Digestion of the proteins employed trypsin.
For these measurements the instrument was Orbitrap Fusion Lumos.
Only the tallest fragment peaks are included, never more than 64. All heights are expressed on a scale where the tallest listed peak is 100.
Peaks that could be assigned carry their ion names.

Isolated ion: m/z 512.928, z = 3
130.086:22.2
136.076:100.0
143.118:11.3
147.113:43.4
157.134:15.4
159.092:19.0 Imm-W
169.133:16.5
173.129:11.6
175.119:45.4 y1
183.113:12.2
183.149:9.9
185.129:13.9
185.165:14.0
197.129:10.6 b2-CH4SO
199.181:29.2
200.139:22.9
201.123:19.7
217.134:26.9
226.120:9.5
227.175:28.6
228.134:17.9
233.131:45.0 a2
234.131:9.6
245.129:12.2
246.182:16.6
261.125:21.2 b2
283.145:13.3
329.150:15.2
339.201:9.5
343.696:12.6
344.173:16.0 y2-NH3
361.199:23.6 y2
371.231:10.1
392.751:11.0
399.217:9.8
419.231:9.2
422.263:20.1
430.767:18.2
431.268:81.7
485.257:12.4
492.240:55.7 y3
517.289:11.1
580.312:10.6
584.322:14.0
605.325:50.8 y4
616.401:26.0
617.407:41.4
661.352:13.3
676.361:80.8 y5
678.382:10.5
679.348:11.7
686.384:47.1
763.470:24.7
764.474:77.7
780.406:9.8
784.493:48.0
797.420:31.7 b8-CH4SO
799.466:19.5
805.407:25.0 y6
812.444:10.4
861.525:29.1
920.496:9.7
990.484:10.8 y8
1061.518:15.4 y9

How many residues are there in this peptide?
Length: 13 residues.

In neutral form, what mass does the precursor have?
With 1.00728 as the proton mass, (m/z − 1.00728) × 3 = 1535.762 Da.

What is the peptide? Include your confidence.
* M(ox)LSKANAEALMWR	99%

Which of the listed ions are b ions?
b2.

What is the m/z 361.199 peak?
That peak, m/z 361.199, is y2: the last 2 residues (WR), charge 1+.